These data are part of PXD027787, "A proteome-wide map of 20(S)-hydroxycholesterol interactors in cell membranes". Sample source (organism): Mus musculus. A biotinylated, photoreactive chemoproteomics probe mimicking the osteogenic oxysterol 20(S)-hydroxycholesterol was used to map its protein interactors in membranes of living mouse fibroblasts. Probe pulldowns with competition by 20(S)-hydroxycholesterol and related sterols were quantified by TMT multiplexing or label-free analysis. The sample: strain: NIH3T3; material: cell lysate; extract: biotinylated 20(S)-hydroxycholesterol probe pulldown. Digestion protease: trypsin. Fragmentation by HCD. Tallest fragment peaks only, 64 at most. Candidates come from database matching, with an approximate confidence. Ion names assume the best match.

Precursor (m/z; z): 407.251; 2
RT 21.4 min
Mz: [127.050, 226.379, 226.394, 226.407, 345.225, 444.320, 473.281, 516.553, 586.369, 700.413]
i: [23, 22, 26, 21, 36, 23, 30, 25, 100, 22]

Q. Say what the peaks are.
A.
345.225  y3
473.281  y4
586.369  y5
700.413  y6

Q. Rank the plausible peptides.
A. LNLQGLR (confidence 0.99)

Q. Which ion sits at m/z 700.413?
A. m/z 700.413 is identified as y6, representing the last 6 residues (NLQGLR), charge 1+.

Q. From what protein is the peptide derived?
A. Protein FAM234B (Fam234b, Q8BYI8), residues 424 to 430.

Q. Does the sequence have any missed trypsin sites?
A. No, none.